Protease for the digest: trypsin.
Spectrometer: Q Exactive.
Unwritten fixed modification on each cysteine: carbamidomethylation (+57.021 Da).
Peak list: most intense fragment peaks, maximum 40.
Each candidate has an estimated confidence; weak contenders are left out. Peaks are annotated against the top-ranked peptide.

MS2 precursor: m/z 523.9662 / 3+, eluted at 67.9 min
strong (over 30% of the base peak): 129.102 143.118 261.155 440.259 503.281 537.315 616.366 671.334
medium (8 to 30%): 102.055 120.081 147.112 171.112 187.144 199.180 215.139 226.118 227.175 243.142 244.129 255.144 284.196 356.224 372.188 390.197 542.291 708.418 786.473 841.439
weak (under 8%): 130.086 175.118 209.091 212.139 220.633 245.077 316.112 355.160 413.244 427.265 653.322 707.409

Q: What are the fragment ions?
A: 147.112 y_1; 261.155 y_2; 390.197 y_3; 503.281 y_4; 616.366 y_5; 786.473 y_7; 243.142 b_2; 427.265 b_4; 542.291 b_5; 671.334 b_6; 841.439 b_8; 129.102 y_1-18; 130.086 y_1-17; 244.129 y_2-17; 372.188 y_3-18; 226.118 b_2-17; 653.322 b_6-18; 143.118 internal-IG-28; 171.112 internal-IG; 199.180 internal-IL-28; 227.175 internal-IL; 245.077 internal-DE; 284.196 internal-IGI; 316.112 internal-ADE; 102.055 imm. E

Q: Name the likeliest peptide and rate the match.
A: KNIADEIGILLENK (confident, 99%)

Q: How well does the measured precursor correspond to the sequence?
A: The deviation from the calculated m/z of 523.9664 is -0.4 ppm.

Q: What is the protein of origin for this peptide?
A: Uncharacterized protein (HMPREF9195_01617, A0AA87NTY4, Treponema medium), residues 38 to 51.